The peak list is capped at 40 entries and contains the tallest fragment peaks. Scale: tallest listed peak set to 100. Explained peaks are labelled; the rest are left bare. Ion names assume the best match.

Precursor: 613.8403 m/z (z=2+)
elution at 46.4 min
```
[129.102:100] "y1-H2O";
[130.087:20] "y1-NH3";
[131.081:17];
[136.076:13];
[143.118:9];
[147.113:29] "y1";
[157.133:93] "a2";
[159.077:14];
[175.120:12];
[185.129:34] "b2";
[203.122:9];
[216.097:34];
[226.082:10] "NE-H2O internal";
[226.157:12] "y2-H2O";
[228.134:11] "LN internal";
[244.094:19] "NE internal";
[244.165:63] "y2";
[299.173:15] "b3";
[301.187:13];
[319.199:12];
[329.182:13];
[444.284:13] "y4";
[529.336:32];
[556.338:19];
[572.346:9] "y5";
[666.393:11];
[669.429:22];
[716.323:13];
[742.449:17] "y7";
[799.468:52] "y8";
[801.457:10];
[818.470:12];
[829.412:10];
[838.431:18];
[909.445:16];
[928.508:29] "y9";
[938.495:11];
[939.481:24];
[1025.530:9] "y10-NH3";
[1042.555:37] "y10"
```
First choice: ALNEGGLQSLPK (confidence 0.99)
Modified residues: none; Calculated mass: 1225.6667 Da; Matched intensity: 63%; Bond coverage: 8 of 11; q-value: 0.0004; Measured neutral mass: 1225.666 Da; Stretches of unproven order: A1-L2, G6-L7, S9-L10
Probably co-isolated: SAGIKVIMVTGDHPITAK (3+, m/z 613.34): 159.077: b2, 216.097: b3, 319.199: y3, 329.182: b4, 529.336: y5, 666.393: y6, 669.429: b7

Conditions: Digestion: trypsin. Instrument | Q Exactive HF.